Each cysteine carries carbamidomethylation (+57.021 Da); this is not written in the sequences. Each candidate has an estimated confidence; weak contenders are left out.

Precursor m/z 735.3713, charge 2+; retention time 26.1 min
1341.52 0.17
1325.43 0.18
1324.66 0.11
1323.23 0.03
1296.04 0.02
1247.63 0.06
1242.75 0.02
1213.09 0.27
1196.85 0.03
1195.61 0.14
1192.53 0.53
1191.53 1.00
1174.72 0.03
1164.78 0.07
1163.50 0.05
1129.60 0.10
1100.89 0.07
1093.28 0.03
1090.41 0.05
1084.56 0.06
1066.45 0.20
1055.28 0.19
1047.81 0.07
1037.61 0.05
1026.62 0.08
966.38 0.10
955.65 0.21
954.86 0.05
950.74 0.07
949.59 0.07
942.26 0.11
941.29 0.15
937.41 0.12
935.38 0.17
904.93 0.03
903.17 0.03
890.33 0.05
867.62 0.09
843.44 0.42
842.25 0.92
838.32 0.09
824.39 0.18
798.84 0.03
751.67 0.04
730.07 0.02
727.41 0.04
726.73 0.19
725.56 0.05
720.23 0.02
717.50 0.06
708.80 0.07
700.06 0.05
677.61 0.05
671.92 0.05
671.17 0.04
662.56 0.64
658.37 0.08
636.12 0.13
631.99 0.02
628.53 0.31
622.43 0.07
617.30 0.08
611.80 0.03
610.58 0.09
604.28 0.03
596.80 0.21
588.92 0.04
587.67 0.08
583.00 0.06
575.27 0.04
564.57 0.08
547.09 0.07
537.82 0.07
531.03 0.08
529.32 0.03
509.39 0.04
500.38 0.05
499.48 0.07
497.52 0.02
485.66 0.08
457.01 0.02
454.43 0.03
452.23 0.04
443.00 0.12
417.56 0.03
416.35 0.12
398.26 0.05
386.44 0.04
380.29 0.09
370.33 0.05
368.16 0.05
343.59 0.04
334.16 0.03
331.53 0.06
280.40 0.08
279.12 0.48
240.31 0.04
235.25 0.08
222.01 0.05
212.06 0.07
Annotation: 279.12: y2+, 416.35: y3+, 529.32: y4+, 658.37: y5+, 842.25: y7+, 955.65: y8+, 1084.56: y9+, 1341.52: y11+, 628.53: b5+, 941.29: b8+, 1191.53: b10+, 824.39: y7-H2O+, 937.41: y8-H2O+, 1066.45: y9-H2O+, 368.16: b3-H2O+, 843.44: y7+ iso1, 1192.53: b10+ iso1
Match: KQEELPSEIHPY - 99%
Modified residues: none
Elemental formula: C66H100N16O22
Precursor error: +5.6 ppm
Share of listed intensity explained: 45%
Bonds covered: 8 of 11
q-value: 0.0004
Protein: Twitching motility protein PilT (CLNEO_07560, A0A136WGG6)
Specificity: one end was not made by the enzyme

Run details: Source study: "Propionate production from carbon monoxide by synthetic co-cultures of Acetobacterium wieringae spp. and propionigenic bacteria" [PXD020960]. Species in the dataset: Acetobacterium wieringae and Anaerotignum neopropionicum DSM 3847. The sample: strain: Acetobacterium wieringae strain JM + Anaerotignum neopropionicum DSM 3847; material: cell pellet; treatment: carbon monoxide with 20 mM acetate; medium: basal medium with 1 mM formate, 0.1 g/L yeast extract, 20 mM acetate, CO/N2/CO2 (50:30:20) headspace; time: day 15; extract: SDS lysate, in-gel trypsin digest; fraction: gel slice 4. The protease used was trypsin. The instrument in this experiment was LTQ Orbitrap; ions were fragmented by CID. Expect fragment mass errors of up to 0.5 m/z.